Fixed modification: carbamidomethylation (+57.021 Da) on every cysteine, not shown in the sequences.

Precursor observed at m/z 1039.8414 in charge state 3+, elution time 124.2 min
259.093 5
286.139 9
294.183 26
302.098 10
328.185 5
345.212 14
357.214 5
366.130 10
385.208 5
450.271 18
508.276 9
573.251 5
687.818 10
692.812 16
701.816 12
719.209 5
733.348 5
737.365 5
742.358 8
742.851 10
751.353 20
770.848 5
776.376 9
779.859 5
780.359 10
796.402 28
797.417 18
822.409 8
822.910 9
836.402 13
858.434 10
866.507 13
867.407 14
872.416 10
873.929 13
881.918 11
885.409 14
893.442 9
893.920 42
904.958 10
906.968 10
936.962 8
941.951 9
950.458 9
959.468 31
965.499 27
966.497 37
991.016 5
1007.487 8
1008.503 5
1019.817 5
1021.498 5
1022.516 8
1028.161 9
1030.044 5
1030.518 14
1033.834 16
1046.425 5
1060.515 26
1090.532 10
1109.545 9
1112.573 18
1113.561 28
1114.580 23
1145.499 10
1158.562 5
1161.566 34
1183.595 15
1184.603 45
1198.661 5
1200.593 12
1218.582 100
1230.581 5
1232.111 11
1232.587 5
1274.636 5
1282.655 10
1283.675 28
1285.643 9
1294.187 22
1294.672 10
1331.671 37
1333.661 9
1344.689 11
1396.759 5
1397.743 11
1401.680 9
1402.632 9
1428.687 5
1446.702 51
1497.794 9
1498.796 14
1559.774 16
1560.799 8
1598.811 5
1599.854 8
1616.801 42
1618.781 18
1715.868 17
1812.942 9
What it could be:
  [Carbamyl]-EEEDKKEDVGTVVGIDLGTTYSCVGVFK [almost certain]
Molecular formula: C134H213N33O50S
Calculated monoisotopic mass: 3116.4860 Da
Mass error: +5.3 ppm
Share of listed intensity explained: 48%
From protein: Endoplasmic reticulum chaperone BiP (HSPA5, P11021)
Residues: 19-46
Protein's organism: Homo sapiens
Marked peaks:
294.183  y2
450.271  y4
796.402  y7
959.468  y8
1060.515  y9
1161.566  y10
1218.582  y11
1331.671  y12
1446.702  y13
1559.774  y14
1616.801  y15
1715.868  y16
858.434  y16²⁺
1158.562  y22²⁺
302.098  b2
1046.425  b8
1145.499  b9
573.251  b9²⁺
1402.632  b12
701.816  b12²⁺
751.353  b13²⁺
779.859  b14²⁺
836.402  b15²⁺
893.920  b16²⁺
950.458  b17²⁺
1428.687  y13-H2O
692.812  b12-H2O²⁺
742.358  b13-H2O²⁺
742.851  b13-NH3²⁺
885.409  b16-NH3²⁺
941.951  b17-NH3²⁺
1033.834  prec-H2O³⁺
259.093  internal-EE
286.139  internal-GID
357.214  internal-VGTV
385.208  internal-VGID

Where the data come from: The origin of the sample is Homo sapiens. Conditions of this sample: material: glioblastoma cell line cells. These are HCD spectra.